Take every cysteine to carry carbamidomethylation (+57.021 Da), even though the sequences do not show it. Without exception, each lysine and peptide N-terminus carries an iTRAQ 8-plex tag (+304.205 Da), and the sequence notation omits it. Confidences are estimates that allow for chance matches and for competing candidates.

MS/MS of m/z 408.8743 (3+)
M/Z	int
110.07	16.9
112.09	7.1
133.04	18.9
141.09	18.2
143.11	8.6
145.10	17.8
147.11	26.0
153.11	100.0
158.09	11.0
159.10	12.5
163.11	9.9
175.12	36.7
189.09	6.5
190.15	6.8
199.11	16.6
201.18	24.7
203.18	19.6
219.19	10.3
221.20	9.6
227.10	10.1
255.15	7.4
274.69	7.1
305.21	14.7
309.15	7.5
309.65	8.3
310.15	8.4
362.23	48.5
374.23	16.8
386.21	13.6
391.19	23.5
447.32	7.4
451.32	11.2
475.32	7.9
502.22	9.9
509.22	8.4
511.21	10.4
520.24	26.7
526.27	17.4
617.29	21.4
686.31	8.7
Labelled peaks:
* 112.09 = imm. R-NH3
* 133.04 = imm. C(cam)
* 158.09 = y1-NH3
* 175.12 = y1
* 255.15 = y2-NH3
* 362.23 = b1
* 386.21 = y4
* 447.32 = a2
* 475.32 = b2
* 526.27 = y6-CH4SO
* 686.31 = y7-CH4SO
Proposed sequence: GLCGM(ox)GGPR
Certainty: confident
Modified residues: oxidation on M5
Monoisotopic mass: 1223.6058 Da
Error: -3.8 ppm
Share of listed intensity explained: 27%
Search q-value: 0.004

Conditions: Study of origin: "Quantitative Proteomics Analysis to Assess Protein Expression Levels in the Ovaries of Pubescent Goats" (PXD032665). The sample was taken from Capra hircus. Recorded for this sample: strain: Anhui white goat; material: ovary; itraq mix: prepubertal and pubertal ovaries. Protein cleavage by trypsin. Measured on Q Exactive HF.